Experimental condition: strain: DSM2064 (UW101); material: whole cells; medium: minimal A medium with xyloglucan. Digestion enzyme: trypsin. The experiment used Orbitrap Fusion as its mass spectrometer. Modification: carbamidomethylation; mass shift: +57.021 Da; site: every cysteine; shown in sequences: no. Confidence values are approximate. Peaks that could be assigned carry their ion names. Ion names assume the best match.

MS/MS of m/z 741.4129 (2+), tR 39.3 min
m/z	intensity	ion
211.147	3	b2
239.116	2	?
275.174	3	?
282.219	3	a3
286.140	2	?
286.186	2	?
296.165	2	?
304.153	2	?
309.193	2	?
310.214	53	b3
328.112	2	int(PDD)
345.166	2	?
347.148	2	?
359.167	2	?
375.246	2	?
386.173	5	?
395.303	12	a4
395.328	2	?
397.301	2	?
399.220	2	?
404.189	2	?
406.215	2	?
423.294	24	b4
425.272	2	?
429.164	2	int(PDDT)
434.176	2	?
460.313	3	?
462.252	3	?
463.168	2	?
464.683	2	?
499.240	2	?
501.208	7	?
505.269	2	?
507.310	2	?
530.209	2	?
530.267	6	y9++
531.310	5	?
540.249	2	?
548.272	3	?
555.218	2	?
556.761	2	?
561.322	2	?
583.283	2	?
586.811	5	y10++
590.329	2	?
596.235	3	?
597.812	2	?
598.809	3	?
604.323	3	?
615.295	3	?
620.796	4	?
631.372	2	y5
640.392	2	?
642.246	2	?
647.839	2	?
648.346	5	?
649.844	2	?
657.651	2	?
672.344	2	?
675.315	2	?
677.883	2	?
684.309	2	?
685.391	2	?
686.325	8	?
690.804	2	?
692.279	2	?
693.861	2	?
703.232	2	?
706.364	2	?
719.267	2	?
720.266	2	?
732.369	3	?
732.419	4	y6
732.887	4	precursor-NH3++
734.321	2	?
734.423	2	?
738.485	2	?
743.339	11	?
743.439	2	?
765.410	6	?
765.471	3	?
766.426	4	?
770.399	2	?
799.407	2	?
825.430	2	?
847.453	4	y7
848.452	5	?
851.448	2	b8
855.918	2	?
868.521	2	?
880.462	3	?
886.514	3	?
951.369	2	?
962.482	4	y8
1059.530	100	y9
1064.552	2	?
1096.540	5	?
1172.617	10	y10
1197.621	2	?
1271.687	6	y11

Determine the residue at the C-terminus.
R = arginine.

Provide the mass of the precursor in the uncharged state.
Neutral mass: 1480.811 Da; formula: (m/z − 1.00728) × 2.

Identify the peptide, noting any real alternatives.
PLVIPDDTEITLR
Estimated confidence: very high, 99%

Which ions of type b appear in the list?
b2, b3, b4 and b8.